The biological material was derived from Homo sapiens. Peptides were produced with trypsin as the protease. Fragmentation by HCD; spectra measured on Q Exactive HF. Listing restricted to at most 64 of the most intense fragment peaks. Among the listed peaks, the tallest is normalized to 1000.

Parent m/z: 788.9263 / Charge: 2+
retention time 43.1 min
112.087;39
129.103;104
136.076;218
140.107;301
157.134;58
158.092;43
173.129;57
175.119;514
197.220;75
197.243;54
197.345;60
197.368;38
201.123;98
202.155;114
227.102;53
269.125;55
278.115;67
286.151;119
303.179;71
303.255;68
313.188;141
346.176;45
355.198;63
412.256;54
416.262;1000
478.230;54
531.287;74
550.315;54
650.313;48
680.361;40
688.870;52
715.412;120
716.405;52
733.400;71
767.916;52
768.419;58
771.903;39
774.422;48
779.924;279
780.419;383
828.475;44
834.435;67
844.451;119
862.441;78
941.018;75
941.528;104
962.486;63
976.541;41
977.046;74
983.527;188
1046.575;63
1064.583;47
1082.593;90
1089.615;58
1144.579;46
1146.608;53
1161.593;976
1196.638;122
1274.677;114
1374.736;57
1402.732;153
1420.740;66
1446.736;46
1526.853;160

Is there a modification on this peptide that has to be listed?
Reportable modification: yes; propionylation on K8.

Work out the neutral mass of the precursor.
1575.838 Da, obtained as 2 × (m/z − 1.00728).

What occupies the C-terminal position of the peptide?
Residue: arginine (R).

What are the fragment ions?
175.119 y1
303.179 y2
416.262 y3
531.287 y4
715.412 y5
844.451 y6
550.315 y8++
688.870 y10++
201.123 b2
478.230 b4
733.400 b6
862.441 b7
1046.575 b8
1161.593 b9
1274.677 b10
1402.732 b11
158.092 y1-NH3
286.151 y2-NH3
983.527 y7-NH3
1082.593 y8-NH3
1196.638 y9-NH3
680.361 y10-NH3++
1446.736 y11-NH3
346.176 b3-H2O
173.129 a2
1374.736 a11
779.924 prec-H2O++
780.419 prec-NH3++
278.115 int(YN)
112.087 immonium R-NH3
136.076 immonium Y

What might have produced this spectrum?
LSYNVREK(+56.03)DIQR
ID confidence: 0.90
Runners-up: -

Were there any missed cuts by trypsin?
Yes: after R6 (1 in all).

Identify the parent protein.
Serine/arginine-rich splicing factor 6 (SRSF6, Q13247), residues 9 to 20.

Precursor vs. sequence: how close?
Error +0.7 ppm vs. calculated m/z 788.9257.

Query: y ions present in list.
y1, y2, y3, y4, y5, y6, y8 and y10.